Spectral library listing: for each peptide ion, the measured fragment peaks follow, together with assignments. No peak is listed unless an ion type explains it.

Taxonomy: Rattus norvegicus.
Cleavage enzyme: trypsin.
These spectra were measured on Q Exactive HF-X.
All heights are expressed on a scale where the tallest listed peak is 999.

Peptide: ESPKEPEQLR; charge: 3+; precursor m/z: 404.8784
209.090	92	int(EP-H2O)
227.100	106	int(EP)
286.140	115	b5++
288.200	506	y2
312.680	104	y5-H2O++
321.680	131	y5++
399.230	325	y3-NH3
416.260	999	y3
498.780	76	y8++
527.300	317	y4-H2O
545.300	259	y4
553.260	421	b5-H2O
642.360	906	y5
753.390	236	y6-H2O
771.400	381	y6
899.480	85	y7
Confidence: 99%

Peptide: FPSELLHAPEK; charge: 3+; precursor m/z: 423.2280
213.620	155	y4-H2O++
217.130	177	a2
245.130	67	b2
251.150	85	int(LH)
258.140	130	y2-H2O
276.150	146	y2
291.160	180	y5++
298.140	73	int(APE)
322.190	132	int(LHA)
330.170	213	int(SEL)
339.180	270	y6-NH3++
355.200	98	y3-H2O
373.210	999	y3
404.240	65	y7++
426.230	83	y4-H2O
427.220	379	y4-NH3
435.200	88	int(HAPE)
444.250	630	y4
459.750	96	y8-H2O++
512.280	274	y9++
560.800	130	y10++
581.310	447	y5
677.360	169	y6-NH3
694.390	336	y6
807.480	186	y7
877.450	58	b8-H2O
1023.550	156	y9
Confidence: 99%

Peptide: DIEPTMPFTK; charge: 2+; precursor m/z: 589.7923
201.120	999	a2
229.120	261	b2
230.150	44	y2-H2O
248.160	179	y2
474.270	47	y4-H2O
492.280	510	y4
623.320	92	y5
821.420	344	y7
Confidence: 99%